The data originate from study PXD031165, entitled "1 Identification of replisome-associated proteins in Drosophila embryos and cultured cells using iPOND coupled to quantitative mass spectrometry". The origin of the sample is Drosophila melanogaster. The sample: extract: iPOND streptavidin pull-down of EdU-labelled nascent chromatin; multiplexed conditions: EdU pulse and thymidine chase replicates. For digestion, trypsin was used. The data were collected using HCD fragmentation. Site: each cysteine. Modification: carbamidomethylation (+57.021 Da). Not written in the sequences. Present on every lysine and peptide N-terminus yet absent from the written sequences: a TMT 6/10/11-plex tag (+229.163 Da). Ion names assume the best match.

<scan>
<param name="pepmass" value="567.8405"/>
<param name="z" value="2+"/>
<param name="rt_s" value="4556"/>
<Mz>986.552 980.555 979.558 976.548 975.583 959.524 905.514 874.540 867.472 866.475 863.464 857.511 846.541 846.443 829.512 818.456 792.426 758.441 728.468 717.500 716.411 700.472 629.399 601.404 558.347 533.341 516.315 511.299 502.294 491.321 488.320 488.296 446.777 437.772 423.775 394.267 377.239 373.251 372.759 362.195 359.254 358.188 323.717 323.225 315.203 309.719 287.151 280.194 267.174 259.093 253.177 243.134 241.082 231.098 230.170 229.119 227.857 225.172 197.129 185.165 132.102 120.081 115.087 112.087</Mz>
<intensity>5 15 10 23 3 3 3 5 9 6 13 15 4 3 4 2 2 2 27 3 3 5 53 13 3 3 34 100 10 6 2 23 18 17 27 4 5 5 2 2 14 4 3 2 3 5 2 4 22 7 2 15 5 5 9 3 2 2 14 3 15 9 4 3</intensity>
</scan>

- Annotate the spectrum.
  m/z 132.102: y1 +I
m/z 758.441: y6
m/z 377.239: b1 +F
m/z 533.341: b2 +R
m/z 373.251: b4++ +LV
m/z 874.540: b5 +E
m/z 437.772: b5++
m/z 502.294: b6++ +E
m/z 243.134: y2-H2O
m/z 516.315: b2-NH3
m/z 629.399: b3-NH3
m/z 728.468: b4-NH3
m/z 857.511: b5-NH3
m/z 986.552: b6-NH3
m/z 846.541: a5
m/z 112.087: Imm-R-NH3
m/z 120.081: Imm-F
m/z 230.170: cleaved tag

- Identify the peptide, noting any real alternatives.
  FRLVEEI
Est. probability: 95%

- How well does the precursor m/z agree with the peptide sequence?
  The mass error is +1.5 ppm, as the calculated m/z is 567.8397.

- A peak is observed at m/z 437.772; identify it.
  m/z 437.772 is labelled b5++, which refers to the first 5 residues (FRLVE), charge 2+.